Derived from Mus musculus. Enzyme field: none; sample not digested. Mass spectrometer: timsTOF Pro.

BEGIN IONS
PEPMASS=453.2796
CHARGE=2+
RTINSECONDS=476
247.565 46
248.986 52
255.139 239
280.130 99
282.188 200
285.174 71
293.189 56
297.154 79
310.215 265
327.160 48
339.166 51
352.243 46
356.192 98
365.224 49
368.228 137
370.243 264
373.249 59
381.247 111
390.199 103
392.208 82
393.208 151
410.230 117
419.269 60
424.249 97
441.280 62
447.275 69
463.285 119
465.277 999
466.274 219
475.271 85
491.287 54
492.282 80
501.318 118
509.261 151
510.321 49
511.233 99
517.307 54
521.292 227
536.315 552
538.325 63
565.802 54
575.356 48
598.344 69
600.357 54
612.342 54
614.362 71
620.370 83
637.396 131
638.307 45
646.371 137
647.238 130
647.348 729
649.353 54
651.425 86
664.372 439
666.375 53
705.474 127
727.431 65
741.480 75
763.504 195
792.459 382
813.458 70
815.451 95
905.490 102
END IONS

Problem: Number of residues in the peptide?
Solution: Residues: 8.

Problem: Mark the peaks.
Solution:
y2: 255.139
internal QAP: 297.154
y3: 368.228
b3: 370.243
internal APLV: 381.247
b4-NH3: 424.249
b4: 441.280
y4: 465.277
y5: 536.315
b5: 538.325
y6-NH3: 647.348
b6: 651.425
y6: 664.372
y7: 792.459

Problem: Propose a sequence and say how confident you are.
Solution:
#1 LKQAPLVH (99%)

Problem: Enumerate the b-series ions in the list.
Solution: b3, b4, b5 and b6.